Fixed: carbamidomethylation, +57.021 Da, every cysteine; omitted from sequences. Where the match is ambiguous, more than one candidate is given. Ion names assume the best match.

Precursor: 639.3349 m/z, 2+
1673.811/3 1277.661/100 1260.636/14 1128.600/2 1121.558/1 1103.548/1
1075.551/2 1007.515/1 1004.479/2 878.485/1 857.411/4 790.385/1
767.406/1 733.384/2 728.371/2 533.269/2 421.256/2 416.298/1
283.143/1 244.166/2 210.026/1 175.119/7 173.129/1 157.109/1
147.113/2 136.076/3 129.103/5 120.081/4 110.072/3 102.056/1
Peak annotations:
m/z 175.119: y1
m/z 421.256: y3
m/z 1007.515: y9
m/z 1121.558: y10
m/z 728.371: b7
m/z 857.411: b8
m/z 1004.479: b9
m/z 1103.548: b10
m/z 157.109: y1-18
m/z 533.269: y4-17
m/z 1075.551: a10
m/z 1277.661: prec
m/z 102.056: Imm-E
m/z 120.081: Imm-F
Top candidate: RNEGSIAEFVR [99%]
Elemental formula: C54H88N18O18
Error: +2.2 ppm
Intensity explained: 75%
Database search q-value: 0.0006
Source protein: adenylate cyclase (Tb07.2F2.260, Q57VK6)
Position in protein: 77-87
Species: Trypanosoma brucei
Observed mass: 1276.655 Da
Stretches of unproven order: E3-A7

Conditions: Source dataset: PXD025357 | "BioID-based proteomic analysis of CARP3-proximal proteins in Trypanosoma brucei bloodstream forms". The sample was sourced from Trypanosoma brucei. Sample conditions: material: cells; time: bloodstream form. Proteins were cut into peptides with trypsin. Mass spectrometer: Q Exactive. Where isotope peaks gave a fragment's charge, it was converted to its singly charged m/z.